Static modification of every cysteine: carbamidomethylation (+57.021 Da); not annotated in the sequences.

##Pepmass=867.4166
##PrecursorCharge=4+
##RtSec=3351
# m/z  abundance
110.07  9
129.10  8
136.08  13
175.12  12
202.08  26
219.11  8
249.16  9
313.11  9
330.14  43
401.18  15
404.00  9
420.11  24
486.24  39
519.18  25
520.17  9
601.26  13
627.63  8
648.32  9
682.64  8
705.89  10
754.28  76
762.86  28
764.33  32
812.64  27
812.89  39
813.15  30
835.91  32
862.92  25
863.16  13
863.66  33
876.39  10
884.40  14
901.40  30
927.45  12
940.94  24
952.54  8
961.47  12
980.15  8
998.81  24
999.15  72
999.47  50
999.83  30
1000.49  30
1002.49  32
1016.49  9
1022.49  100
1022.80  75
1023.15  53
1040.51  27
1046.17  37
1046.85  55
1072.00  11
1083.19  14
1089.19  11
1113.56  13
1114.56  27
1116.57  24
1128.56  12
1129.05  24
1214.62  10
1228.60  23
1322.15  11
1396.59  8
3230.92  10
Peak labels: immonium H (110.07), immonium Y (136.08), y1 (175.12), b2 (202.08), b3-NH3 (313.11), b3 (330.14), b4 (401.18), y4 (486.24), y5 (601.26), y15^3 (627.63), y12^2 (762.86), y6 (764.33), precursor-NH3^4 (862.92), y14^2 (884.40), y7 (901.40), y15^2 (940.94), y25^3 (998.81), y25^3 M+1 (999.15), y16^2 (1022.49), b27^3 (1023.15), y27^3 (1046.17), y17^2 (1072.00), y18^2 (1128.56), y18^2 M+1 (1129.05), y20^2 (1228.60), y11 (1396.59)
Assignment: SNQAAGGTHWSLLVYLQDKNSFFHYDSHSR at M+1
Conf.: high, 90%
Modified residues: none | Theoretical neutral mass: 3464.6286 Da | Protein: Sentrin-specific protease 8 (SENP8, Q96LD8) | Residues: 94-123 | Order taken from the database: S1-N2, G6-W10, S11-L12, Q17-D18, N20-F23, H28-S29

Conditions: Species sampled: Homo sapiens. Tandem mass spectra were obtained by HCD.